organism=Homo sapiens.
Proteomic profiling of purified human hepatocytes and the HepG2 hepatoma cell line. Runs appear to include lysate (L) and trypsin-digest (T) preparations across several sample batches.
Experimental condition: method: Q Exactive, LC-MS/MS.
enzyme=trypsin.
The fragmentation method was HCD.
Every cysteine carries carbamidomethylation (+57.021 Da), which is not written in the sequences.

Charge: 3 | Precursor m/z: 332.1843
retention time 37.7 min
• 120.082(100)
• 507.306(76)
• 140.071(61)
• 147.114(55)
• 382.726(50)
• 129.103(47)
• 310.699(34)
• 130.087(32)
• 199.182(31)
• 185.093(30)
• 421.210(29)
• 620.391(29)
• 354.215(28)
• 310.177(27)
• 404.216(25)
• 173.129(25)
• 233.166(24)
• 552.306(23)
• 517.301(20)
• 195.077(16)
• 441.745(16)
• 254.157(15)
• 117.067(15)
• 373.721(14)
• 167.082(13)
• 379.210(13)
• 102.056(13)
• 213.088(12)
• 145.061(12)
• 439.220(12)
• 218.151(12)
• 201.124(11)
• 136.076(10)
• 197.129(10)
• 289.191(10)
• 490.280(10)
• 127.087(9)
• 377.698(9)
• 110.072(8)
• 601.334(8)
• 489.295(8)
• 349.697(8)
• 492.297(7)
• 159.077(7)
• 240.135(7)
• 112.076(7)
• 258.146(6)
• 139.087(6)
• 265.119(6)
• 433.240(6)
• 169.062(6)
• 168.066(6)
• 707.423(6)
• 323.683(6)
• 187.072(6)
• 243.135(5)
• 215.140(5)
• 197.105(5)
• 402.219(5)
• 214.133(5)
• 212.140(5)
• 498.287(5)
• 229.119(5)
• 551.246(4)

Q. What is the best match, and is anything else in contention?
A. ETGSLGRFK [almost certain]

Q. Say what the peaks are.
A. 147.11 [y(1)] | 507.31 [y(4)] | 254.16 [y(4)++] | 620.39 [y(5)] | 310.70 [y(5)++] | 707.42 [y(6)] | 354.22 [y(6)++] | 382.73 [y(7)++] | 129.10 [y(1)-H2O] | 130.09 [y(1)-NH3] | 489.30 [y(4)-H2O] | 490.28 [y(4)-NH3] | 373.72 [y(7)-H2O++] | 213.09 [b(2)-H2O] | 102.06 [a(1)] | 117.07 [int. GS-CO] | 145.06 [int. GS] | 159.08 [int. TG] | 173.13 [int. SL-CO] | 201.12 [int. SL] | 214.13 [int. GR] | 240.14 [int. GSL-H2O] | 258.15 [int. GSL] | 120.08 [imm(F)]

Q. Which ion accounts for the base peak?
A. For m/z 120.082, the assignment is imm(F): the immonium ion of phenylalanine.

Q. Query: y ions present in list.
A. y1, y4, y5, y6 and y7.